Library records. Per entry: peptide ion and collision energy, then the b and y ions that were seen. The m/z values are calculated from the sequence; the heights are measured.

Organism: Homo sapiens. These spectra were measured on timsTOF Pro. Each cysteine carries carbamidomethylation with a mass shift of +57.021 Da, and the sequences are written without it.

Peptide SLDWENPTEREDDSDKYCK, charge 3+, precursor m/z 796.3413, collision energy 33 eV
[458.197, 741] = y7++
[598.302, 726] = y4+
[631.272, 620] = b5+
[658.283, 878] = y10++
[679.305, 999] = b11++
[745.315, 620] = b6+
[878.876, 772] = y14++
[943.397, 696] = y15++
[1036.437, 848] = y16++
[1093.950, 863] = y17++

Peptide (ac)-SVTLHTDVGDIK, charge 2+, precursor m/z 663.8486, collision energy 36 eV
[260.197, 682] = y2+
[330.166, 774] = b3+
[432.245, 866] = y4+
[443.250, 491] = b4+
[531.314, 899] = y5+
[580.309, 999] = b5+
[646.341, 907] = y6+
[681.357, 191] = b6+
[747.388, 691] = y7+
[796.384, 250] = b7+
[884.447, 108] = y8+
[895.452, 666] = b8+
[952.473, 291] = b9+
[997.531, 549] = y9+
[1067.500, 516] = b10+
[1098.579, 291] = y10+
[1180.584, 375] = b11+

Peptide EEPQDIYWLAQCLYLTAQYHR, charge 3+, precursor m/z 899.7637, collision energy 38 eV
[238.124, 464] = y3++
[259.092, 815] = b2+
[312.178, 508] = y2+
[388.196, 88] = y6++
[444.738, 552] = y7++
[475.241, 570] = y3+
[484.204, 447] = b4+
[526.270, 245] = y8++
[582.812, 789] = y9++
[599.231, 430] = b5+
[603.300, 464] = y4+
[662.827, 359] = y10++
[674.337, 412] = y5+
[712.315, 377] = b6+
[726.856, 500] = y11++
[762.375, 114] = y12++
[775.385, 745] = y6+
[818.917, 438] = y13++
[875.378, 500] = b7+
[888.469, 350] = y7+
[911.956, 798] = y14++
[993.488, 579] = y15++
[1050.030, 500] = y16++
[1051.532, 657] = y8+
[1107.544, 999] = y17++
[1164.616, 350] = y9+
[1171.573, 386] = y18++
[1220.099, 517] = y19++
[1245.579, 202] = b10+
[1324.647, 88] = y10+
[1523.742, 561] = y12+

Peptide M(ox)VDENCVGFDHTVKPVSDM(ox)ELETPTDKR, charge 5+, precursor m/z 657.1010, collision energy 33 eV
[247.111, 270] = b2+
[303.214, 240] = y2+
[308.674, 233] = y5++
[362.138, 79] = b3+
[418.241, 339] = y3+
[491.181, 161] = b4+
[519.289, 161] = y4+
[605.224, 86] = b5+
[616.341, 999] = y5+
[660.753, 370] = b11++
[675.814, 253] = y11++
[711.277, 120] = b12++
[717.389, 233] = y6+
[719.330, 322] = y12++
[765.254, 202] = b6+
[817.391, 192] = y14++
[846.432, 257] = y7+
[881.438, 250] = y15++
[959.516, 212] = y8+
[981.496, 130] = y17++
[1068.412, 137] = b9+
[1350.621, 202] = y11+
[1437.653, 89] = y12+

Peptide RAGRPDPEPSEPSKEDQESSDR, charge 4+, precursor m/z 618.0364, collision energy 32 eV
[290.146, 259] = y2+
[327.178, 527] = b6++
[440.225, 489] = b8++
[464.210, 451] = y4+
[532.268, 544] = b10++
[538.321, 106] = b5+
[593.253, 179] = y5+
[596.789, 999] = b11++
[639.284, 115] = y11++
[653.348, 306] = b6+
[688.831, 523] = b13++
[721.311, 310] = y6+
[752.879, 259] = b14++
[836.338, 136] = y7+
[860.369, 64] = y15++
[965.381, 200] = y8+
[1093.476, 285] = y9+
[1180.508, 302] = y10+

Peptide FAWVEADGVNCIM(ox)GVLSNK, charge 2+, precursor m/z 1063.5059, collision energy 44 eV
[348.188, 638] = y3+
[405.192, 381] = b3+
[461.272, 999] = y4+
[504.261, 545] = b4+
[560.340, 473] = y5+
[617.362, 322] = y6+
[633.303, 270] = b5+
[704.340, 151] = b6+
[764.397, 263] = y7+
[819.367, 329] = b7+
[876.389, 171] = b8+
[975.457, 210] = b9+
[1037.512, 309] = y9+
[1089.500, 66] = b10+
[1151.555, 256] = y10+
[1249.531, 322] = b11+
[1307.645, 177] = y12+
[1422.672, 171] = y13+
[1493.709, 243] = y14+

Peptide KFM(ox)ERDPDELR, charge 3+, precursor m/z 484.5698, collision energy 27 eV
[276.171, 266] = b2+
[288.203, 770] = y2+
[354.679, 584] = b5++
[412.192, 570] = b6++
[417.246, 318] = y3+
[450.730, 377] = y7++
[515.252, 451] = y8++
[518.232, 318] = b8++
[532.273, 451] = y4+
[552.249, 340] = b4+
[582.753, 725] = b9++
[588.769, 888] = y9++
[629.325, 999] = y5+
[639.295, 74] = b10++
[662.304, 984] = y10++
[744.352, 348] = y6+